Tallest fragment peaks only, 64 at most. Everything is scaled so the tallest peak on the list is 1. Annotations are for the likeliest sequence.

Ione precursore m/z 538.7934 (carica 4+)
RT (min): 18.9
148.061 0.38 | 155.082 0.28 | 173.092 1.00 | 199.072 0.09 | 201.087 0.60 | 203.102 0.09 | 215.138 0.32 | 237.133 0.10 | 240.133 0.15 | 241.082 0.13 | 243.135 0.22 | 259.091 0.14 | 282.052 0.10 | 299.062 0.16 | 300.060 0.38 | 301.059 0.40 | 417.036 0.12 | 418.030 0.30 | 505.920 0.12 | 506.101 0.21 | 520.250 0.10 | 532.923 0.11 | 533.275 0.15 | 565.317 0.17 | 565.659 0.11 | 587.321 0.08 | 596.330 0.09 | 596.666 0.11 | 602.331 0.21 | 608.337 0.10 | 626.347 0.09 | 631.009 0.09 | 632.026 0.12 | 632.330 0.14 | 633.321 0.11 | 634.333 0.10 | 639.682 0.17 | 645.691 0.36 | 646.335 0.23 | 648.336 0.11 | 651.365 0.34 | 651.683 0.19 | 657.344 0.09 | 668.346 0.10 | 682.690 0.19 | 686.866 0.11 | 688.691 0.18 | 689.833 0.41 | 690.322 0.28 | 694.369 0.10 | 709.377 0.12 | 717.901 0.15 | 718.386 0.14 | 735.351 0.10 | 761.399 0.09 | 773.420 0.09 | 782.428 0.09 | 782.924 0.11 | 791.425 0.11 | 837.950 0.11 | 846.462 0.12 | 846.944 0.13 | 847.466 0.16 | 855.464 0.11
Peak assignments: y1 148.061, y6 735.351, y10++ 596.330, y12++ 717.901, y13++ 791.425, y14++ 855.464, y16+++ 651.365, y17+++ 694.369, b2 201.087, b6 718.386, b16+++ 626.347, y2-NH3 259.091, y10-H2O++ 587.321, y12-NH3++ 709.377, y13-H2O++ 782.428, y13-NH3++ 782.924, y14-H2O++ 846.462, y14-NH3++ 846.944, a2 173.092
Sequences that fit:
* AEIEKFDKSKLKKTETQE: 99%
Formula: C94H158N24O33
Calculated monoisotopic mass: 2151.1423 Da
Observed mass: 2151.144 Da
Order not fixed by the main ion series: I3-E4, D7-K8, S9-K12, K13-T16

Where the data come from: In terms of species, the sample is from Homo sapiens. Sample details: material: blood serum; clinical group: healthy; extract: endogenous peptides (below 10 kDa ultrafiltrate, C18 desalted). The samples were not digested with a protease. The instrument used was Q Exactive HF.